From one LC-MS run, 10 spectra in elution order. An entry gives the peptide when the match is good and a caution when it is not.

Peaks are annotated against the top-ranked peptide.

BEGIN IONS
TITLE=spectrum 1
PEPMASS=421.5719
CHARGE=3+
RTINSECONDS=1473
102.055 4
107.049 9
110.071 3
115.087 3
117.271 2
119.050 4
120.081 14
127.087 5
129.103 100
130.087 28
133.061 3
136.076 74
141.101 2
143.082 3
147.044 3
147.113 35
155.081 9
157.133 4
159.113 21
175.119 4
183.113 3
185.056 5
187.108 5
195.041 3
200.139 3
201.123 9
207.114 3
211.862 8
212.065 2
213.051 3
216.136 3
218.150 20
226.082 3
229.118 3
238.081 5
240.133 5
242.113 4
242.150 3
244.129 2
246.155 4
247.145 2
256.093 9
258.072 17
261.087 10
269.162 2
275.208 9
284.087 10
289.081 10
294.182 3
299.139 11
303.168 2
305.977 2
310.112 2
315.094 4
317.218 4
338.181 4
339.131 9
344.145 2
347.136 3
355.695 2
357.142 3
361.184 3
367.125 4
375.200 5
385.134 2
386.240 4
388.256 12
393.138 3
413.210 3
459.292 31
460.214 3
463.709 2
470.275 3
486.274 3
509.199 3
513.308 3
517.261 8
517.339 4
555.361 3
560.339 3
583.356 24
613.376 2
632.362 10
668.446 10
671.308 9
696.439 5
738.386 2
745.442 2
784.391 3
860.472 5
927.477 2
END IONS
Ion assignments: y1-H2O at 129.103, y1 at 147.113, y1-NH3 at 130.087, y5 at 632.362, y2 at 275.208, b5 at 517.261, y7 at 860.472, y4 at 517.339, E immonium at 102.055, y3-H2O at 386.240, b3-H2O²⁺ at 143.082, b2 at 216.136, b3 at 303.168, y6 at 745.442
Match: SKSVDLDLEKK at M+1
ID confidence: confident, 99%
Mods: none; Calculated monoisotopic mass: 1260.6925 Da; Bond coverage: 8 of 10; Neutral mass: 1261.694 Da (M+1 peak); Residues the ladder does not order: S1-K2, L8-E9

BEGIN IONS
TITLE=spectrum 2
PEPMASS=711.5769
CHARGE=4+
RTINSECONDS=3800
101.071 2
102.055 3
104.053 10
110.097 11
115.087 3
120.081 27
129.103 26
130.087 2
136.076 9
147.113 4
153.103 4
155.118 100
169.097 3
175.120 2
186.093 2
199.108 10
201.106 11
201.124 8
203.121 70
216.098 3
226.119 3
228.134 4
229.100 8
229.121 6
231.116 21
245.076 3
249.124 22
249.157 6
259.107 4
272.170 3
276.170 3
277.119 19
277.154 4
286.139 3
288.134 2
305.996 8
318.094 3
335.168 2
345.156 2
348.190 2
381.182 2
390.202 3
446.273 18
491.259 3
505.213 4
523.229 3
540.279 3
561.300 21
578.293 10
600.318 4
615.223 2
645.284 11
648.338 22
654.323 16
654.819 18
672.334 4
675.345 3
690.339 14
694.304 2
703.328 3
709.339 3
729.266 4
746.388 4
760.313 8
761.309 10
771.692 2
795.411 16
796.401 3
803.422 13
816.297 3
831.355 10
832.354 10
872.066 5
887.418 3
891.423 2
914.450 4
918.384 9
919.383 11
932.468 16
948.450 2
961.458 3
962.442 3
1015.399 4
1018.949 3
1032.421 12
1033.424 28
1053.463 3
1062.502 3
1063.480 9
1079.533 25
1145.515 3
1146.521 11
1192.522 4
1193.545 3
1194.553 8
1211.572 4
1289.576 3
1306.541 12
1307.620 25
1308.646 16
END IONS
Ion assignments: a2 at 203.121, F immonium at 120.081, y1-H2O at 129.103, y9 at 1079.533, y11 at 1307.620, y5 at 561.300, b2 at 231.116, y4 at 446.273, y11²⁺ iso1 at 654.819, y11²⁺ at 654.323, y8 at 932.468, y6 at 690.339, y7 at 803.422, M immonium at 104.053, b15-NH3²⁺ at 760.313, int PMFE at 505.213, y8-H2O at 914.450, y6-H2O at 672.334, y1 at 147.113, y10-NH3 at 1193.545, y19-NH3²⁺ at 1053.463, int SDD at 318.094, y9-NH3 at 1062.502, int GGT at 216.098, y9²⁺ at 540.279, int FEL at 390.202, E immonium at 102.055, b4 at 345.156, int PASDDE at 615.223, b3 at 288.134, y1-NH3 at 130.087
Match: VMGGTFKSPASDDENPMFELEN[Deamidated]GNKK
ID confidence: probable, 90%
Mods: deamidation on N22; Calculated monoisotopic mass: 2842.2790 Da; Precursor mass error: -0.2 ppm; Bond coverage: 11 of 25; Neutral mass: 2842.278 Da; Residues the ladder does not order: V1-M2, T5-N15, P16-M17, G23-K25

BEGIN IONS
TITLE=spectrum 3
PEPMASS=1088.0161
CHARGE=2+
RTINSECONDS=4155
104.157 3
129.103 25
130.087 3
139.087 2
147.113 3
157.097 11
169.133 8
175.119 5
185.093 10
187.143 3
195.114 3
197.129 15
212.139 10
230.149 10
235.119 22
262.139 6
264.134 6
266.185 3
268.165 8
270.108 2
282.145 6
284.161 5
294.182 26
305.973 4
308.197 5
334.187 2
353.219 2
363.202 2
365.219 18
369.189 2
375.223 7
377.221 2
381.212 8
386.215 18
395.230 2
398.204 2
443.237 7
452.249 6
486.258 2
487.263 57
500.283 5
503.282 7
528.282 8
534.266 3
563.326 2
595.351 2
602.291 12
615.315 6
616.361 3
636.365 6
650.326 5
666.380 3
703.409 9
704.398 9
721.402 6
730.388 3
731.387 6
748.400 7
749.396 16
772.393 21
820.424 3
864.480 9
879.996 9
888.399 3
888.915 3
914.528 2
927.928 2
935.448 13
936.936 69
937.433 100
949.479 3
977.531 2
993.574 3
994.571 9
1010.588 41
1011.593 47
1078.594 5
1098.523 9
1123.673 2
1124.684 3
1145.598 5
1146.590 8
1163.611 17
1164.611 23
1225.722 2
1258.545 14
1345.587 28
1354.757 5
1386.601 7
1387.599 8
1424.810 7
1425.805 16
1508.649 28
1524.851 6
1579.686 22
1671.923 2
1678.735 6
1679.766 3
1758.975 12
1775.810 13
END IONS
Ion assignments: y16²⁺ iso1 at 937.433, y16²⁺ at 936.936, y4 at 487.263, y12 at 1508.649, y11 at 1345.587, int PPV at 294.182, y13 at 1579.686, y7 at 772.393, int PPVA at 365.219, y3 at 386.215, b2-H2O at 197.129, y10 at 1258.545, y15 at 1775.810, y5 at 602.291, y9 at 1098.523, b4-H2O at 381.212, int PPVAY at 528.282, int PVA at 268.165, int SPP-H2O at 264.134, int SPP at 282.145, int PPVAYS at 615.315, b3-H2O at 284.161, y1 at 175.119, y15²⁺ at 888.399, b7 at 666.380, a2 at 187.143, b6 at 595.351, y16-H2O²⁺ at 927.928, y3-NH3 at 369.189
Match: ITSPPVAYSC[Carbamidomethyl]YYGIDTPNR at M+1
ID confidence: confident, 99%
Mods: carbamidomethylation on C10; Calculated monoisotopic mass: 2173.0150 Da; Bond coverage: 12 of 18; Neutral mass: 2174.018 Da (M+1 peak); Residues the ladder does not order: I1-S3, P5-V6, G13-I14, P17-N18

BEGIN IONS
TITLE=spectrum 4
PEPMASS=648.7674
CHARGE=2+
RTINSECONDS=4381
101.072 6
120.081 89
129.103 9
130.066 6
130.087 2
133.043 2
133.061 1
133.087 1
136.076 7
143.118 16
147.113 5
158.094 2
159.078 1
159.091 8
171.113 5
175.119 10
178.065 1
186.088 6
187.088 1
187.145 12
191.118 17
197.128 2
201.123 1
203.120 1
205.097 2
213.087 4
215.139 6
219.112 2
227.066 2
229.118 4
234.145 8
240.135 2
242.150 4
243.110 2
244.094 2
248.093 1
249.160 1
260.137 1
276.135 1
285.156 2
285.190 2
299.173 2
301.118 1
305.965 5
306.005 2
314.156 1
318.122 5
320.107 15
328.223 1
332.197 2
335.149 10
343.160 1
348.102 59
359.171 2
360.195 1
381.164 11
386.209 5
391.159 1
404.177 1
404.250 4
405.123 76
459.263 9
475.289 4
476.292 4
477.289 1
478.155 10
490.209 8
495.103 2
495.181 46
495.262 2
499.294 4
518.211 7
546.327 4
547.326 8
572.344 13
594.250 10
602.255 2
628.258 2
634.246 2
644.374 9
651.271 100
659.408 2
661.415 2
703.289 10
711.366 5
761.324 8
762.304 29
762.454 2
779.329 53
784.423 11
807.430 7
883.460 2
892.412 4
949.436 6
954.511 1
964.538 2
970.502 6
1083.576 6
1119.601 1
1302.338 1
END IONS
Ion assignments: y5 at 651.271, F immonium at 120.081, b4 at 405.123, b3 at 348.102, y6 at 779.329, y3 at 495.181, y6-NH3 at 762.304, int GL-CO at 143.118, a3 at 320.107, y1 at 175.119, y2 at 335.149, b7 at 703.289, y4 at 594.250, y3-NH3 at 478.155, a5 at 490.209, b5 at 518.211, y8 at 949.436, Q immonium at 101.072, int QG at 186.088, int GL at 171.113, y2-NH3 at 318.122, y7 at 892.412, int LQ at 242.150, y5-NH3 at 634.246, C(cam) immonium at 133.043, y1-NH3 at 158.094, int QGV at 285.156, int GF at 205.097, b6-H2O at 628.258, int GLQ at 299.173
Match: C[Pyro-carbamidomethyl]GFGLQGVC[Carbamidomethyl]C[Carbamidomethyl]R
ID confidence: likely, 70%
Neutral mass: 1295.520 Da

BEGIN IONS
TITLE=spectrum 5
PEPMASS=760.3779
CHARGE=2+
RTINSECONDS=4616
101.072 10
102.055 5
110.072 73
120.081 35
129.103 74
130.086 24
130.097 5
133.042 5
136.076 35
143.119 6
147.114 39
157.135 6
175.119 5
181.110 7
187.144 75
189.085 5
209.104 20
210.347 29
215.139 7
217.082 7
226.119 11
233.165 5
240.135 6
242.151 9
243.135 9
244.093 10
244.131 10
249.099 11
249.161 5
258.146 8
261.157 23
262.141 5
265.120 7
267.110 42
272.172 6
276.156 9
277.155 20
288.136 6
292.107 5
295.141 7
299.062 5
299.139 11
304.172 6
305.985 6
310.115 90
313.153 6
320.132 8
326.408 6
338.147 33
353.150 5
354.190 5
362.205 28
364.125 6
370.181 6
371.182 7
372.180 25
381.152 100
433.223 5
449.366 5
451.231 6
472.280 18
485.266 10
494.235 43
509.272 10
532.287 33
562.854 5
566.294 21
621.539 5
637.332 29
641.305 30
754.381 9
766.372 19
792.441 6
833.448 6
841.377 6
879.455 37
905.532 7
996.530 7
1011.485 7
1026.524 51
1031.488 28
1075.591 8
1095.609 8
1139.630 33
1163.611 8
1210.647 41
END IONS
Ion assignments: b3 at 381.152, b2 at 310.115, y1-H2O at 129.103, H immonium at 110.072, y9 at 1026.524, b4 at 494.235, y11 at 1210.647, y1 at 147.114, y8 at 879.455, F immonium at 120.081, y10 at 1139.630, b5 at 641.305, y6 at 637.332, y3 at 362.205, y1-NH3 at 130.086, y2 at 261.157, y5 at 566.294, int HA at 209.104, y7 at 766.372, y4 at 509.272, y2-NH3 at 244.131, b6 at 754.381, int LE at 243.135, int LE-CO at 215.139, int HA-CO at 181.110, b9 at 1011.485, a3 at 353.150, b2-H2O at 292.107, E immonium at 102.055
Match: [Carbamyl]-EHALFLEAGFTNK
ID confidence: probable, 90%
Mods: carbamylation on the N-terminus; Calculated monoisotopic mass: 1518.7467 Da; Precursor mass error: -3.6 ppm; Bond coverage: 11 of 12; Neutral mass: 1518.741 Da; Residues the ladder does not order: E1-H2

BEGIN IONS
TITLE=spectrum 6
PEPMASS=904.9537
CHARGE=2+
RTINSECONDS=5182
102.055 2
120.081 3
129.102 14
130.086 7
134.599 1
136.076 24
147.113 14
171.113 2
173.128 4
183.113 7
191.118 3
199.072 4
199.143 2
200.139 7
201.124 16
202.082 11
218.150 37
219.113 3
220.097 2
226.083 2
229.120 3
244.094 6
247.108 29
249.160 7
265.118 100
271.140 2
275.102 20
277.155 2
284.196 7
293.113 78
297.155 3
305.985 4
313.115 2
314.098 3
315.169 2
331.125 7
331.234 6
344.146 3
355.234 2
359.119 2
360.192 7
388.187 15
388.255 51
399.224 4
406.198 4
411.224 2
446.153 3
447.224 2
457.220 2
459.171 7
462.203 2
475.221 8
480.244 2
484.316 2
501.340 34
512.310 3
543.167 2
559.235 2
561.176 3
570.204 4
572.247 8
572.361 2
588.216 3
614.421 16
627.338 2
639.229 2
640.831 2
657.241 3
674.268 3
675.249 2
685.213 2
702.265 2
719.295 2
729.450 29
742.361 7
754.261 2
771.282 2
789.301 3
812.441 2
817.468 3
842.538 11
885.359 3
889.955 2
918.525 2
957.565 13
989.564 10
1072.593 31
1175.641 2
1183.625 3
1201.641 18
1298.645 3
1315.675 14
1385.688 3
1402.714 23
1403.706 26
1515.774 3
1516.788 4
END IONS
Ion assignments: a2 at 265.118, b2 at 293.113, y4 at 388.255, y2 at 218.150, y5 at 501.340, y10 at 1072.593, y7 at 729.450, y13 iso1 at 1403.706, Y immonium at 136.076, y13 at 1402.714, b2-H2O at 275.102, y11 at 1201.641, y2-NH3 at 201.124, y6 at 614.421, b3-H2O at 388.187, y1-H2O at 129.102, y12 at 1315.675, y1 at 147.113, y9 at 957.565, int SN at 202.082, y8 at 842.538, b4-H2O at 475.221, int YL-CO at 249.160, int ILG at 284.196, y2-H2O at 200.139, int DDID at 459.171, y1-NH3 at 130.086, int SNE at 331.125, y3 at 331.234, int NE at 244.094, b3 at 406.198, int DILG at 399.224, y11-H2O at 1183.625, int LSN-H2O at 297.155, int SNED at 446.153, int DI at 229.120, y13-NH3 at 1385.688, y12-NH3 at 1298.645, int DDI at 344.146, int LGIA at 355.234, int LSN at 315.169, b6-NH3 at 719.295, int NE-H2O at 226.083, int LG at 171.113, int NED at 359.119, int YL at 277.155, int SNE-H2O at 313.115, a1 at 102.055, y5-NH3 at 484.316
Match: EYLSNEDDIDILGIAK at M+1
ID confidence: confident, 99%
Mods: none; Calculated monoisotopic mass: 1806.8887 Da; Bond coverage: 14 of 15; Neutral mass: 1807.893 Da (M+1 peak); Residues the ladder does not order: E1-Y2

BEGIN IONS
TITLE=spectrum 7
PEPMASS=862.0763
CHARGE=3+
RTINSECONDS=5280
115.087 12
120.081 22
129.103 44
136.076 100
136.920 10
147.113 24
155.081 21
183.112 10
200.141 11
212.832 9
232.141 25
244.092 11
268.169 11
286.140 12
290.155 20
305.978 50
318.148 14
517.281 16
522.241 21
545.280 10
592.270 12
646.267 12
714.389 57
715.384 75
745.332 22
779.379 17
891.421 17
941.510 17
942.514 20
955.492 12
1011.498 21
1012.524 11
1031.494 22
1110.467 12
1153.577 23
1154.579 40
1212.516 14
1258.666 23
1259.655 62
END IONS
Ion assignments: Y immonium at 136.076, y7 at 715.384, y13 at 1259.655, y2 at 232.141, b6 at 745.332, F immonium at 120.081, y10 at 942.514, int PGY at 318.148, b9 at 1110.467, b5 at 646.267, int IPG at 268.169, int PGYGGL at 545.280
Match: EFHTMVYSDTIPGYGGLPLGTN[Deamidated]GR at M+1
ID confidence: likely, 80%
Neutral mass: 2583.207 Da (M+1 peak)

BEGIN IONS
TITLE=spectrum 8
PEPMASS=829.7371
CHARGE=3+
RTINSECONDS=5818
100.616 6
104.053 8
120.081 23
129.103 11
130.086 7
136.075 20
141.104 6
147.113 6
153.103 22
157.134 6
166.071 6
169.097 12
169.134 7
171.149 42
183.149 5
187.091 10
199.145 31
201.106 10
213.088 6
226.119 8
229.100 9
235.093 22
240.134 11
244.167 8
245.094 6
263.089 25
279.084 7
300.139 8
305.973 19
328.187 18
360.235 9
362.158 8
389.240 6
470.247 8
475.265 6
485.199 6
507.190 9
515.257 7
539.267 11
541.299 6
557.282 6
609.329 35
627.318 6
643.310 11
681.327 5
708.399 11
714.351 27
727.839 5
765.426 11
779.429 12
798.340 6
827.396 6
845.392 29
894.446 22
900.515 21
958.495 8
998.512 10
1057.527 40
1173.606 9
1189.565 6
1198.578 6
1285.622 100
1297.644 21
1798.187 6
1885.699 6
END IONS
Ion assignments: y11 at 1285.622, a2 at 171.149, y9 at 1057.527, y5 at 609.329, b2 at 199.145, b8 at 845.392, b7 at 714.351, y8 at 894.446, Y immonium at 136.075, b3 at 328.187, int PA at 169.097, y7 at 779.429, y1-H2O at 129.103, b6 at 643.310, y6 at 708.399, int PM-CO at 201.106, int PM at 229.100, int PMYD at 507.190, int PAMIG at 470.247, int PAM at 300.139, M immonium at 104.053, y1-NH3 at 130.086, y1 at 147.113, int PA-CO at 141.104, y3 at 389.240, y13-NH3²⁺ at 727.839
Match: VVEMSPAMIGSVPMYDAVGYLEK at M+1
ID confidence: confident, 99%
Mods: none; Calculated monoisotopic mass: 2485.1943 Da; Bond coverage: 13 of 22; Neutral mass: 2486.189 Da (M+1 peak); Residues the ladder does not order: M4-P6, I9-V12, P13-M14, G19-Y20, L21-E22

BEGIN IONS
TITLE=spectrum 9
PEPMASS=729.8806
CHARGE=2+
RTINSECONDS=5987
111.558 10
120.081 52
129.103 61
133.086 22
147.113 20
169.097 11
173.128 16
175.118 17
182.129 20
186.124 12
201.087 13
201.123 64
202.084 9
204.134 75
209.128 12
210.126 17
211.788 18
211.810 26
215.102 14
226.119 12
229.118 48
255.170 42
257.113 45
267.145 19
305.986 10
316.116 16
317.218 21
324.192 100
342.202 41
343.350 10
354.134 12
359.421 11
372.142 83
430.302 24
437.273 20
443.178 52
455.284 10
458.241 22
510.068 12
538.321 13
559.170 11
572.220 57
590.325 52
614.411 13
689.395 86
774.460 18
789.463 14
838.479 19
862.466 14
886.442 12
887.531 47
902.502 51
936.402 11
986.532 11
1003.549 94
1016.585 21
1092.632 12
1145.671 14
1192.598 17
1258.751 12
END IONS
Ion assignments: b3 at 372.142, y2 at 204.134, y1-H2O at 129.103, b5 at 572.220, b4 at 443.178, a2 at 229.118, y8 at 887.531, b2 at 257.113, y4 at 430.302, int LC[Carbamidomethyl]AI at 458.241, y9 at 1016.585, y3 at 317.218, y1 at 147.113, y7 at 774.460, int DAE at 316.116, b3-H2O at 354.134, y2-H2O at 186.124
Match: [Formyl]-EVDAELC[Carbamidomethyl]AILLGK
ID confidence: probable, 90%
Mods: formylation on the N-terminus and carbamidomethylation on C7; Calculated monoisotopic mass: 1457.7436 Da; Precursor mass error: +2.1 ppm; Bond coverage: 9 of 12; Neutral mass: 1457.747 Da; Residues the ladder does not order: E1-V2, C7-I9

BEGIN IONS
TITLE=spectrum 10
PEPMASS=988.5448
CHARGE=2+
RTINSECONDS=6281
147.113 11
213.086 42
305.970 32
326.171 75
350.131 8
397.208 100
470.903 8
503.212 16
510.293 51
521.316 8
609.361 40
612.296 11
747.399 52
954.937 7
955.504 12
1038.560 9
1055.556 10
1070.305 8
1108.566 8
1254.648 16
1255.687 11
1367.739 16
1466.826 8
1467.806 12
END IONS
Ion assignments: b4 at 397.208, b3 at 326.171, y7 at 747.399, b5 at 510.293, b2 at 213.086, b6 at 609.361, y13 at 1367.739, y12 at 1254.648, y9 at 955.504, y1 at 147.113, y5 at 521.316, y11-NH3 at 1108.566
Match: [Delta:H(2)C(2)]-DAIALVLEAVAHPEFGAVK
ID confidence: probable, 90%
Mods: an acetaldehyde adduct on the N-terminus; Calculated monoisotopic mass: 1975.0779 Da; Precursor mass error: -1.4 ppm; Bond coverage: 10 of 18; Neutral mass: 1975.075 Da; Residues the ladder does not order: D1-A2, E8-V10, A11-H12, P13-E14, F15-V18

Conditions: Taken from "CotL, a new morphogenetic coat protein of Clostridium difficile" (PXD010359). The sample under study is from Clostridioides difficile 630. Experimental condition: strain: 630; material: spores; extract: total spore proteins, urea 8 M. The digesting enzyme was trypsin. Acquisition: HCD on Q Exactive HF.